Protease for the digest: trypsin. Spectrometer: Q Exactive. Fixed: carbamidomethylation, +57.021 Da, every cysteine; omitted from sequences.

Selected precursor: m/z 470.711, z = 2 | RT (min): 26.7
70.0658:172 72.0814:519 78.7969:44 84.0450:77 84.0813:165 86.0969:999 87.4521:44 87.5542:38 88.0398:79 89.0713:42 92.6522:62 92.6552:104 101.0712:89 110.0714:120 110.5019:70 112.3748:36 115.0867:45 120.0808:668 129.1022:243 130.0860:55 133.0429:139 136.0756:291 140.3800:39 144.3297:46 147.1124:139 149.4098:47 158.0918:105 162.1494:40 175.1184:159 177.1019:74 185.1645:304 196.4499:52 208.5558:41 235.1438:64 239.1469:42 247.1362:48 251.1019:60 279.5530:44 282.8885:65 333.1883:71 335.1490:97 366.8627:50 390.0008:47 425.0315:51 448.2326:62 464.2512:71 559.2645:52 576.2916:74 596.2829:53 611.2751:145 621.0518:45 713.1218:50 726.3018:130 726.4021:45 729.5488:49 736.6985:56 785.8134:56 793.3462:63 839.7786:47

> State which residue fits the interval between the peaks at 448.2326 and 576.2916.
Spacing 128.0590 -> glutamine (Q), residue mass 128.0586.

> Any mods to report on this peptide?
No, none.

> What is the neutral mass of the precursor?
The neutral mass is 939.407 Da, from (m/z − 1.00728) × 2.

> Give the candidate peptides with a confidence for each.
FGCQICR (confidence 98%)

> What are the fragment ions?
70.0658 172 unknown
72.0814 519 unknown
78.7969 44 unknown
84.0450 77 imm Q-NH3
84.0813 165 unknown
86.0969 999 imm L/I
87.4521 44 unknown
87.5542 38 unknown
88.0398 79 unknown
89.0713 42 unknown
92.6522 62 unknown
92.6552 104 unknown
101.0712 89 imm Q
110.0714 120 unknown
110.5019 70 unknown
112.3748 36 unknown
115.0867 45 unknown
120.0808 668 imm F
129.1022 243 unknown
130.0860 55 unknown
133.0429 139 imm C(cam)
136.0756 291 unknown
140.3800 39 unknown
144.3297 46 unknown
147.1124 139 unknown
149.4098 47 unknown
158.0918 105 y1-NH3
162.1494 40 unknown
175.1184 159 y1
177.1019 74 a2
185.1645 304 unknown
196.4499 52 unknown
208.5558 41 unknown
235.1438 64 unknown
239.1469 42 unknown
247.1362 48 unknown
251.1019 60 unknown
279.5530 44 unknown
282.8885 65 unknown
333.1883 71 unknown
335.1490 97 y2
366.8627 50 unknown
390.0008 47 unknown
425.0315 51 unknown
448.2326 62 y3
464.2512 71 unknown
559.2645 52 y4-NH3
576.2916 74 y4
596.2829 53 unknown
611.2751 145 unknown
621.0518 45 unknown
713.1218 50 unknown
726.3018 130 unknown
726.4021 45 unknown
729.5488 49 unknown
736.6985 56 unknown
785.8134 56 unknown
793.3462 63 y6
839.7786 47 unknown

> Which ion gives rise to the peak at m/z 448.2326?
m/z 448.2326, ion y3, the last 3 residues (ICR), charge 1+.

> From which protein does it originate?
Prostamide/prostaglandin F synthase (prxl2b, A0A671W319), residues 41 to 47.